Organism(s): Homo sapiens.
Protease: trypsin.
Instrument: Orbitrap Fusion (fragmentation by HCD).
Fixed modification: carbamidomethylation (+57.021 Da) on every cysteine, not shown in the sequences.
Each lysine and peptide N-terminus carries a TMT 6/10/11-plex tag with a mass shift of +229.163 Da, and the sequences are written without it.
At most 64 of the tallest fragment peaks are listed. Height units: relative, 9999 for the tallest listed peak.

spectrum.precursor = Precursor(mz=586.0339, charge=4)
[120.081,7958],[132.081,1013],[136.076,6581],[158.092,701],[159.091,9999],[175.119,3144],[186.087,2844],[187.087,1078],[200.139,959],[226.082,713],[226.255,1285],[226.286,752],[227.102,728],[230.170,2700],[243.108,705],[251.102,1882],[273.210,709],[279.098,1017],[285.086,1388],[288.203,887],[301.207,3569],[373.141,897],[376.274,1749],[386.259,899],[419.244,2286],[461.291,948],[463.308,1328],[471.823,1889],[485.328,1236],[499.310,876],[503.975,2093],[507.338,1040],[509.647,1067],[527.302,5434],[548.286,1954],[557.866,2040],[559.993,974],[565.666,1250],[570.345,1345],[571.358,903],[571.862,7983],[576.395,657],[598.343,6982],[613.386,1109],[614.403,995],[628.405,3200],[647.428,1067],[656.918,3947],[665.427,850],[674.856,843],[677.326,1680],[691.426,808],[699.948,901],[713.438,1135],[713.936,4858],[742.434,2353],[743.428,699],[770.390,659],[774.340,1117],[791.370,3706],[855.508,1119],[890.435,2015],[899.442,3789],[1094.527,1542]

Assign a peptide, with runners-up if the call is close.
APEAWDYGQGFVNEEMIR (confidence 0.99)

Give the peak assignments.
- 120.081: imm. F
- 136.076: imm. Y
- 158.092: y1-NH3
- 159.091: imm. W
- 175.119: y1
- 186.087: int. GQ
- 227.102: int. PE
- 230.170: whole tag
- 243.108: int. GQG
- 251.102: int. DY-CO
- 273.210: a1
- 279.098: int. DY
- 288.203: y2
- 301.207: b1
- 419.244: y3
- 499.310: a3
- 527.302: b3
- 548.286: y4
- 570.345: a4
- 598.343: b4
- 677.326: y5
- 774.340: y6-NH3
- 791.370: y6
- 890.435: y7
- 899.442: b6
- 1094.527: y9

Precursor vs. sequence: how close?
Calc. m/z 586.0335, error +0.7 ppm.

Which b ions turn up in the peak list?
b1, b3, b4 and b6.

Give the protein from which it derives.
NADH-cytochrome b5 reductase 3 (CYB5R3, P00387), residues 242 to 259.